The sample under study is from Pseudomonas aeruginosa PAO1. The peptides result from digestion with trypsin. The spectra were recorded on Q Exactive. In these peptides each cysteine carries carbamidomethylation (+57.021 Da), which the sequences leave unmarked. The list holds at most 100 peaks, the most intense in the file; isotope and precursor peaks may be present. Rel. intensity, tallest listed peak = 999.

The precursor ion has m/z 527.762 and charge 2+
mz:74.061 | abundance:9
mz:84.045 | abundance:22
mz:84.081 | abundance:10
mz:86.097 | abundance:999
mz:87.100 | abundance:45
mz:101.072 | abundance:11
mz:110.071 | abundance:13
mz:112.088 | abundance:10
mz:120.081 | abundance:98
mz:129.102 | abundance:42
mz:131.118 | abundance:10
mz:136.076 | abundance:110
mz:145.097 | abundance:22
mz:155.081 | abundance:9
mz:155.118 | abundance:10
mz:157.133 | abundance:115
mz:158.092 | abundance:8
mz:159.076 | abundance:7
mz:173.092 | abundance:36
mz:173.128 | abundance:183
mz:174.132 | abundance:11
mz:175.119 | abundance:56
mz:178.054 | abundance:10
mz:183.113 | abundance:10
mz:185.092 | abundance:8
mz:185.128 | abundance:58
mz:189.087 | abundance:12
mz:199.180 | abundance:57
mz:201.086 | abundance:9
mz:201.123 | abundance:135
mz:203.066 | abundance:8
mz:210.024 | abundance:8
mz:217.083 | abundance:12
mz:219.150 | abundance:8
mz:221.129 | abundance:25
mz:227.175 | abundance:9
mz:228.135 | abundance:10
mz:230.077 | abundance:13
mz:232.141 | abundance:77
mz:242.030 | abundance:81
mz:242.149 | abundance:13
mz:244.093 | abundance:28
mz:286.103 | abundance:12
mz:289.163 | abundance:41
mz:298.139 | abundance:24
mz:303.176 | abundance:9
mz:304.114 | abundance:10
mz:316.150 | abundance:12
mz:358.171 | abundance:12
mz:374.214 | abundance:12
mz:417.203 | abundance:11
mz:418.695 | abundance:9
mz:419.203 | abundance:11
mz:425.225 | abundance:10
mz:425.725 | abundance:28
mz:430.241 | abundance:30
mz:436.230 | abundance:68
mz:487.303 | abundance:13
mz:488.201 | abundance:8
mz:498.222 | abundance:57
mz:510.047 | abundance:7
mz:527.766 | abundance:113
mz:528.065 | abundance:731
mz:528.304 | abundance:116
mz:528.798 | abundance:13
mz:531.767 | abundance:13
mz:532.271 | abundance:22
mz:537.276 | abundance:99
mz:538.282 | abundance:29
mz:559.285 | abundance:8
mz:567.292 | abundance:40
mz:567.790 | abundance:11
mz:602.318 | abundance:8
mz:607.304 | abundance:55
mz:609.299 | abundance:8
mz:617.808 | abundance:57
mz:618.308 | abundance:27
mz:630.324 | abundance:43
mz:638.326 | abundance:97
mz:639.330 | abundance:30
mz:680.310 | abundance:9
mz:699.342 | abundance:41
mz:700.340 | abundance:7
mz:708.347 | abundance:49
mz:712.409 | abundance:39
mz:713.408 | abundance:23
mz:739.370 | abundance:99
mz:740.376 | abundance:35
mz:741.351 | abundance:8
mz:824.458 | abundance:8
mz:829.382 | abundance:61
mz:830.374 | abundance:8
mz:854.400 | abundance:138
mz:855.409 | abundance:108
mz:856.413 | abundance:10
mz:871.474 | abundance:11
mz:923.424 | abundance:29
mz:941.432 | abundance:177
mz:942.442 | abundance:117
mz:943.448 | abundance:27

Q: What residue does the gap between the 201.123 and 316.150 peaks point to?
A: Observed difference: 115.027. Matching residue: aspartate (D). Residue mass: 115.027.

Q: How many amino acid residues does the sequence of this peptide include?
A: Residues: 10.

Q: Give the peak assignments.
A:
y1 175.12
y2 232.14
y3 289.16
y4 436.23
y5 537.28
y6 638.33
y7 739.37
y8 854.40
y9 941.43
b2 201.12
b3 316.15
y1-NH3 158.09
y4-NH3 419.20
y8-H2O++ 418.70
y9-H2O 923.42
b2-H2O 183.11
b3-H2O 298.14
a2 173.13
internal DT-CO 189.09
internal SD 203.07
internal DT 217.08
internal SDT-H2O 286.10
internal SDT 304.11
immonium T 74.06
immonium L/I 86.10
immonium R-NH3 112.09
immonium F 120.08
immonium L/I isotope 87.10
a2 isotope 174.13
y5 isotope 538.28
y6 isotope 639.33
y7 isotope 740.38
y8 isotope 855.41
y8 2nd isotope 856.41
y9 isotope 942.44
y9 2nd isotope 943.45

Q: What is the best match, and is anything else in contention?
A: ISDTTTFGGR - almost certain, 99%

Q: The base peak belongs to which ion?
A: m/z 86.097 corresponds to immonium L/I, i.e. the immonium ion of leucine or isoleucine.